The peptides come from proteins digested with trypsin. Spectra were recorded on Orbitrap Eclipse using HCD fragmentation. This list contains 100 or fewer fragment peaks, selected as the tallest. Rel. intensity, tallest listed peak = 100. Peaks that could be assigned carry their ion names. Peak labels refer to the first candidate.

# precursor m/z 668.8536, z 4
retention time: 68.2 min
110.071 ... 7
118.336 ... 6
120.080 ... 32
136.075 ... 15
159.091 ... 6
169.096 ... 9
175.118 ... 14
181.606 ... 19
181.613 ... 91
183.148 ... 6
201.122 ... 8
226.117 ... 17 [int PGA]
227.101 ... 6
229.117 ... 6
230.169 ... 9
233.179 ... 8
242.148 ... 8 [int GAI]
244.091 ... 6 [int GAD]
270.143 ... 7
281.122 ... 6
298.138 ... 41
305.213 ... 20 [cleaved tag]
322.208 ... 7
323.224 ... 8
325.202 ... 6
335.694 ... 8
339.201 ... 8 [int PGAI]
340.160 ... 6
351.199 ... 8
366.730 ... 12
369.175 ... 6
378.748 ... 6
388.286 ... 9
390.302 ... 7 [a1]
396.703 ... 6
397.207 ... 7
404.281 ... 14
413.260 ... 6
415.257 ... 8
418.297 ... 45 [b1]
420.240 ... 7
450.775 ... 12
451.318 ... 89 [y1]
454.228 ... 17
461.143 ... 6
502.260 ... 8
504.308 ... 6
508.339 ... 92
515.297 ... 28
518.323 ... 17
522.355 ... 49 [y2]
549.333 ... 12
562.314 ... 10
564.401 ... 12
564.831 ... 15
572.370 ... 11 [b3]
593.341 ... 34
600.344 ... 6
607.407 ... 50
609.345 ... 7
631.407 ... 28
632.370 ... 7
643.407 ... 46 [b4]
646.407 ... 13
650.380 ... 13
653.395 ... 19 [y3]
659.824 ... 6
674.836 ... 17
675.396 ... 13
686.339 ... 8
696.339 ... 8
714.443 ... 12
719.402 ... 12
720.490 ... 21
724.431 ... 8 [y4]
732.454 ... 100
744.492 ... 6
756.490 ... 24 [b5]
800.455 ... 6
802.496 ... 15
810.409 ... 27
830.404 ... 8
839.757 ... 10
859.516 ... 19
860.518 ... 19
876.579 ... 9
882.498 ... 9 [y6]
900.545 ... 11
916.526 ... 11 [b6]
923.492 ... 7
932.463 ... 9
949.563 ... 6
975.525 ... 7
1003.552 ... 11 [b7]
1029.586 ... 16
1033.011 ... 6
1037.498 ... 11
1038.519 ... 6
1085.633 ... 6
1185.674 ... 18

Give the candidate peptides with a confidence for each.
(+304.21)-LPGAIC(+57.02)SLTC(+57.02)GGADIGTAMAK(+304.21) (high, 99%)

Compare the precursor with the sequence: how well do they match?
m/z calculated: 668.8571. Resulting error: -5.2 ppm.

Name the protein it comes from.
Alpha-aminoadipic semialdehyde dehydrogenase (ALDH7A1, P49419), residues 243 to 263.